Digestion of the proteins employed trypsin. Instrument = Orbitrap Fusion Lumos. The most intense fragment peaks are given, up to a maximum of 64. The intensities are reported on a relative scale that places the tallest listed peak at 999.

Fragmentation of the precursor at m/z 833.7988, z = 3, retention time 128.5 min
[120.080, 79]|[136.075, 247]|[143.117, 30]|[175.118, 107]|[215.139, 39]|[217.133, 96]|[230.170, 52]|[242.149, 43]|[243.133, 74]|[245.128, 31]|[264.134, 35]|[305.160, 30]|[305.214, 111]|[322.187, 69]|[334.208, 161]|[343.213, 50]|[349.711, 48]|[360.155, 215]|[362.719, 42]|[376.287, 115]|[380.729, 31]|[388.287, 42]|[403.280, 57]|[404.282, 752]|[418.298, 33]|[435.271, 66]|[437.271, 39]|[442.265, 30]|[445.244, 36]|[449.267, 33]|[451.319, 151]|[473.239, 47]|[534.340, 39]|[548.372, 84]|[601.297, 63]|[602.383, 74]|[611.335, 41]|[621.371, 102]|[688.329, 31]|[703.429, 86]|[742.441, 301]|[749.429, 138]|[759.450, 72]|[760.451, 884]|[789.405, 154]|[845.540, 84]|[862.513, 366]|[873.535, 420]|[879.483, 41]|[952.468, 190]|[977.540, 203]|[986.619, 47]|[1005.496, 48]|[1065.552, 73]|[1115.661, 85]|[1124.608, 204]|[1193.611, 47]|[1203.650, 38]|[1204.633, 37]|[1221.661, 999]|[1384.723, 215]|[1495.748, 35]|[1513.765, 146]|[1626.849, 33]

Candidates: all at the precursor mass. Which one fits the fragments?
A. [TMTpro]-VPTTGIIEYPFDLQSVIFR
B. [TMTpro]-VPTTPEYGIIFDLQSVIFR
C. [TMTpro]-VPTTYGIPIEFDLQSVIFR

A, that is, [TMTpro]-VPTTGIIEYPFDLQSVIFR.

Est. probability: 99%
Explained peaks: imm F (120.080) | imm Y (136.075) | y1 (175.118) | int. IE-CO (215.139) | int. PF-CO (217.133) | int. LQ (242.149) | int. IE (243.133) | int. PF (245.128) | y2-NH3 (305.160) | cleaved tag (305.214) | y2 (322.187) | int. PFD (360.155) | a1 (376.287) | b1 (404.282) | y3 (435.271) | int. PFDL (473.239) | y4 (534.340) | int. PFDLQ (601.297) | b3 (602.383) | y10(2+) (611.335) | y5 (621.371) | int. PFDLQS (688.329) | b4 (703.429) | b5-H2O (742.441) | y6 (749.429) | b5 (760.451) | a6 (845.540) | y7 (862.513) | b6 (873.535) | y8 (977.540) | b7 (986.619) | b8 (1115.661) | y9 (1124.608) | y10-H2O (1203.650) | y10-NH3 (1204.633) | y10 (1221.661) | y11 (1384.723) | y12-H2O (1495.748) | y12 (1513.765) | y13 (1626.849)